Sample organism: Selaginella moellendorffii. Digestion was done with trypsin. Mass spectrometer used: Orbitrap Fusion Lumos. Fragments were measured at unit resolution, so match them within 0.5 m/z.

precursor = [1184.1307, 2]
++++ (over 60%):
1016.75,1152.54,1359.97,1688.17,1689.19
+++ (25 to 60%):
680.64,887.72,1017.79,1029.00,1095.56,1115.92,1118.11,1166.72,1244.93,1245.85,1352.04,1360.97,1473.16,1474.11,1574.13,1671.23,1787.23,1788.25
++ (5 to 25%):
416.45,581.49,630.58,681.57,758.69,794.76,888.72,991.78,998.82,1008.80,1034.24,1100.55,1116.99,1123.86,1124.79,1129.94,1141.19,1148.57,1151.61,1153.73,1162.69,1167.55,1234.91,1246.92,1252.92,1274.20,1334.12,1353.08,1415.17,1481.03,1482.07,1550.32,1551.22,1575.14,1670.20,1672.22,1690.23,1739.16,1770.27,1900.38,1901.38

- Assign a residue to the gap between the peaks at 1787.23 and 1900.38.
  That is a gap of 113.15, so it matches leucine or isoleucine (L/I) (residue mass 113.08).

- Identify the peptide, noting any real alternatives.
  APWLLVNTLDEVEEQTLGALR
Confidence: 0.99

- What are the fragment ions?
  y4 416.45 | b5 581.49 | y6 630.58 | b6 680.64 | b6 M+1 681.57 | y7 758.69 | b7 794.76 | y8 887.72 | y8 M+1 888.72 | b9-NH3 991.78 | y9-H2O 998.82 | b9 1008.80 | y9 1016.75 | y9 M+1 1017.79 | y19(2+) 1100.55 | y10 1115.92 | y10 M+1 1116.99 | b10 1123.86 | b10 M+1 1124.79 | b11-H2O 1234.91 | y11 1244.93 | y11 M+1 1245.85 | b11 1252.92 | b12 1352.04 | b12 M+1 1353.08 | y12 1359.97 | y12 M+1 1360.97 | y13 1473.16 | y13 M+1 1474.11 | b13 1481.03 | b13 M+1 1482.07 | y14 1574.13 | y14 M+1 1575.14 | y15-H2O 1670.20 | y15 1688.17 | y15 M+1 1689.19 | y16-NH3 1770.27 | y16 1787.23 | y16 M+1 1788.25 | y17 1900.38 | y17 M+1 1901.38

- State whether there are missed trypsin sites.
  Missed cleavages: none.